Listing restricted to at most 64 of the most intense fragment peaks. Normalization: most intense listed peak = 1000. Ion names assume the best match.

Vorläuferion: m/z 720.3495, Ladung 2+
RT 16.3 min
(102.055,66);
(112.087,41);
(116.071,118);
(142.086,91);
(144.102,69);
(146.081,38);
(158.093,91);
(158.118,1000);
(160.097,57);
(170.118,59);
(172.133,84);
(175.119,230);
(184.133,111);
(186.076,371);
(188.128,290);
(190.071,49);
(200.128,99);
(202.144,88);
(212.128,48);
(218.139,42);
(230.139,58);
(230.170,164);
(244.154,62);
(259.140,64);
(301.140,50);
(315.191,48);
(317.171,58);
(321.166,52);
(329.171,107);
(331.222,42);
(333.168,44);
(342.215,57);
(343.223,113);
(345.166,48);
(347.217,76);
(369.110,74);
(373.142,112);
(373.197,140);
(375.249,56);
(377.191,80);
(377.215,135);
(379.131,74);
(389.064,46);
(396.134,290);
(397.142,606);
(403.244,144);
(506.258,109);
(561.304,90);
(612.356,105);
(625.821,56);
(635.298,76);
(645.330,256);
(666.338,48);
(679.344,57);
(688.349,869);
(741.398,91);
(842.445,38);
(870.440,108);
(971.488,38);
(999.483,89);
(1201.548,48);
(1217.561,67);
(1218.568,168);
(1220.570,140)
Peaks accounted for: 175.119 [y1 +R] | 377.215 [y3 +TT] | 506.258 [y4 +E] | 635.298 [y5 +E] | 561.304 [y7^2 +K[+229.1629]E] | 625.821 [y8^2 +E] | 158.093 [y1-17] | 259.140 [y2-17] | 612.356 [b3-64] | 741.398 [b4-64] | 870.440 [b5-64] | 999.483 [b6-64] | 688.349 [parent-64^2] | 102.055 [imm(E)] | 112.087 [imm(R-17)] | 230.170 [whole tag]
Peptide: [+42.0106]-M[+15.9949]EK[+229.1629]EEETTR
Match probability: 90%
Modified residues: acetylation on the N-terminus, oxidation on M1 and a TMT 6/10/11-plex tag on K3 | Elemental formula: C55[13C]4H99N14[15N]O24S | Bond coverage: 6 of 8 | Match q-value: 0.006 | Source protein: AHNAK nucleoprotein (Ahnak, E9Q616) | Organism: Mus musculus | Precursor neutral mass: 1438.684 Da

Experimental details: The sample was prepared from Mus musculus. Experimental condition: strain: C57BL/6 background; material: tibialis anterior muscle; health: mixed: healthy and Duchenne muscular dystrophy models; time: 80 weeks of age; multiplexed genotypes: wild type, mdx, mdx52 (3 mice each); fraction: IEF fraction 22. Digestion enzyme: trypsin. Acquisition details: instrument Q Exactive, fragmentation HCD.